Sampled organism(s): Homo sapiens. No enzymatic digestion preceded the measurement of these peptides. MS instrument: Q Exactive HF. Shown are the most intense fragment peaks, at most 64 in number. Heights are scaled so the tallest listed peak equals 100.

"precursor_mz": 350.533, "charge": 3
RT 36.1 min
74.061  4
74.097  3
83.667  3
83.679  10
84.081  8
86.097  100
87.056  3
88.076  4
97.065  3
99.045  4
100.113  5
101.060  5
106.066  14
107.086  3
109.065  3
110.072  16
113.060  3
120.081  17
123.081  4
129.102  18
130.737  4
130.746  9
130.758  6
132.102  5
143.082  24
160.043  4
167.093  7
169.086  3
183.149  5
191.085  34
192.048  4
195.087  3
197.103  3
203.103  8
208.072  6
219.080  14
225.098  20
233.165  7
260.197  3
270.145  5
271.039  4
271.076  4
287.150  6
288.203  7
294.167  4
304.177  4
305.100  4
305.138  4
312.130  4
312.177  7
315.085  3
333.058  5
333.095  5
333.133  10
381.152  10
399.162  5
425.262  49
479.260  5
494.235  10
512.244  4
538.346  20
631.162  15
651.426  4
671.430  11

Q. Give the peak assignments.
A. 132.10 y1; 288.20 y2; 425.26 y3; 538.35 y4; 651.43 y5; 225.10 b2; 312.13 b3; 399.16 b4; 512.24 b5; 381.15 b4-H2O; 494.24 b5-H2O; 197.10 a2; 294.17 HR internal; 86.10 imm L/I; 110.07 imm H

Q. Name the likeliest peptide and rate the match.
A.
1) SHSSIIHRL (prob. 0.99)

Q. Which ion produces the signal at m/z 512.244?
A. The annotation at m/z 512.244 is b5, which stands for the first 5 residues (SHSSI), charge 1+.

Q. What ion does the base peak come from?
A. The peak at m/z 86.097 is imm L/I: the immonium ion of leucine or isoleucine.